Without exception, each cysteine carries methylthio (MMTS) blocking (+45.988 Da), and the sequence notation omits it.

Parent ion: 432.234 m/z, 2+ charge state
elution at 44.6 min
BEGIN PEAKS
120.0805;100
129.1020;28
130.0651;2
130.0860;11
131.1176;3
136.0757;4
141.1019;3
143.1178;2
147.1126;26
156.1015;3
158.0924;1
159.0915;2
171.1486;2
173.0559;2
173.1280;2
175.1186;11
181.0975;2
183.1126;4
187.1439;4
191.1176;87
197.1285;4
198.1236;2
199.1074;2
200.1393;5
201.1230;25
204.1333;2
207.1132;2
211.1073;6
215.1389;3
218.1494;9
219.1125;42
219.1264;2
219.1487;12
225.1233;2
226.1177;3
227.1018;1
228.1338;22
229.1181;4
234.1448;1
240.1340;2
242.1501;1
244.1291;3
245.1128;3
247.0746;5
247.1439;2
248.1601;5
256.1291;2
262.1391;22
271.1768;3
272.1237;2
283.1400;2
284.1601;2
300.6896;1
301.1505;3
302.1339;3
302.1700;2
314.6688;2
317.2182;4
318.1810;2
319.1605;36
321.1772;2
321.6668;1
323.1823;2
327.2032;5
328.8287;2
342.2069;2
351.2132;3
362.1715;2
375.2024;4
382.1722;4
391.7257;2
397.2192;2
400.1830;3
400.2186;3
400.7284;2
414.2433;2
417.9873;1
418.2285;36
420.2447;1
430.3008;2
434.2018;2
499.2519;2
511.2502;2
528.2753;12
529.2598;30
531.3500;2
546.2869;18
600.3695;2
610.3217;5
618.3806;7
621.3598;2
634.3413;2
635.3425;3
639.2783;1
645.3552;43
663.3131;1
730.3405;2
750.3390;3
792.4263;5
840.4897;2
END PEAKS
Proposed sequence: AFVQVGDK
Certainty: very high, 99%
Formula: C39H62N10O12 | Intensity explained: 73% | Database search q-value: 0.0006 | Residues whose order the peaks leave open: none
Explained peaks:
immonium F 120.0805
y1-H2O 129.1020
y1-NH3 130.0860
y1 147.1126
internal-GD 173.0559
a2 191.1176
internal-VQ-CO 200.1393
b2 219.1125
internal-FV-CO 219.1487
internal-VQ 228.1338
y2-H2O 244.1291
y2-NH3 245.1128
internal-FV 247.1439
y2 262.1391
internal-VGD 272.1237
y3-H2O 301.1505
y3-NH3 302.1339
y6-NH3++ 314.6688
b3 318.1810
y3 319.1605
y6++ 323.1823
internal-VQV 327.2032
internal-FVQ 375.2024
internal-QVGD 400.1830
y4-H2O 400.2186
y4 418.2285
b5-NH3 528.2753
y5-NH3 529.2598
y5 546.2869
y6 645.3552
y7 792.4263

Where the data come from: Sample organism: Marchantia polymorpha. Digestion enzyme: trypsin. Data were collected with HCD fragmentation on Orbitrap Exploris 480.